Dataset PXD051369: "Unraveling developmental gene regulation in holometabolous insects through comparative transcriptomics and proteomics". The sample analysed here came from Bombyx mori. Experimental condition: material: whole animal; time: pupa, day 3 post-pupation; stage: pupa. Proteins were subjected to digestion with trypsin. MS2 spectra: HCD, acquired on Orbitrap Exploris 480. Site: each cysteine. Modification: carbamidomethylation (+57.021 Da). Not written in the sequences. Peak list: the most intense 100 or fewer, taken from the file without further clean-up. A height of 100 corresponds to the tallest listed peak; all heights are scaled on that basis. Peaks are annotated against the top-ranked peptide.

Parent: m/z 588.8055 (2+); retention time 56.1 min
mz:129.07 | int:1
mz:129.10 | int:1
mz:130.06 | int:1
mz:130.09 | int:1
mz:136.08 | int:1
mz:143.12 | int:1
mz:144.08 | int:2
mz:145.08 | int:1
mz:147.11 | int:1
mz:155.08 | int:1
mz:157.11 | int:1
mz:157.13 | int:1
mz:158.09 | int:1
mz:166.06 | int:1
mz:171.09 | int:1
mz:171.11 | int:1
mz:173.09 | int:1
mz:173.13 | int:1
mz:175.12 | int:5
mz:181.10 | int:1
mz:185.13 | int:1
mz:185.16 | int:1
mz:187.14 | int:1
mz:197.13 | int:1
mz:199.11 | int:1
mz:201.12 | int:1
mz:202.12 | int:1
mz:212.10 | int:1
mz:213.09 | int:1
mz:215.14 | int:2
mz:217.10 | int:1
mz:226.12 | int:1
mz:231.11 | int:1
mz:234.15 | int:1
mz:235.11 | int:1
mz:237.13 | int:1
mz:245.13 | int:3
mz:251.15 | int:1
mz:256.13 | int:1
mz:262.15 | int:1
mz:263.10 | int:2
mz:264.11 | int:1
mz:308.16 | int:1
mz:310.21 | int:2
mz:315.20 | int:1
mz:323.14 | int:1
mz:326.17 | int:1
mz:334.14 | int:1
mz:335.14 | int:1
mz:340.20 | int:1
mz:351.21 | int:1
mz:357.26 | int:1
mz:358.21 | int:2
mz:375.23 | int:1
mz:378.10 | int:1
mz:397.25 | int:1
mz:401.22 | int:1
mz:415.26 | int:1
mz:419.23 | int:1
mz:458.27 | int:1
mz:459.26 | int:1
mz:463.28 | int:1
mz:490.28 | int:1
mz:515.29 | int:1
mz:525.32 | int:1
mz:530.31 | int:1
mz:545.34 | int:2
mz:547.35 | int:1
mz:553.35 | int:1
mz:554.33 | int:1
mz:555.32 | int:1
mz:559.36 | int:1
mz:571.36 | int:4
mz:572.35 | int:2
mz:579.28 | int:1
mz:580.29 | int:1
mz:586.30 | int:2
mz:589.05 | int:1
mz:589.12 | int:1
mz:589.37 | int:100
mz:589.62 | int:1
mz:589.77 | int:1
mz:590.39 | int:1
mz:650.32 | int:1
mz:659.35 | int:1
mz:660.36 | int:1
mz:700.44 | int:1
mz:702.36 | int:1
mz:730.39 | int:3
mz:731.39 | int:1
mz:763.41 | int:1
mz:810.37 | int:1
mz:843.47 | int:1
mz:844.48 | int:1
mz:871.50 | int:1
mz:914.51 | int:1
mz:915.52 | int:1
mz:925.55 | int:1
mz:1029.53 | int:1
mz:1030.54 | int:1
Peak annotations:
175.12  y1 +R
530.31  y4 +QVQ
659.35  y5 +E
730.39  y6 +A
843.47  y7 +I
914.51  y8 +A
1029.53  y9 +D
263.10  b2 +FD
334.14  b3 +A
157.11  y1-H2O
158.09  y1-NH3
235.11  a2
264.11  b2 M+1
335.14  b3 M+1
731.39  y6 M+1
915.52  y8 M+1
1030.54  y9 M+1
Interpretation: FDAIAEQVQR 99%
Modifications: none
Elemental formula: C51H81N15O17
Monoisotopic mass: 1175.5935 Da
Precursor error: +2.5 ppm
Matched intensity: 11%
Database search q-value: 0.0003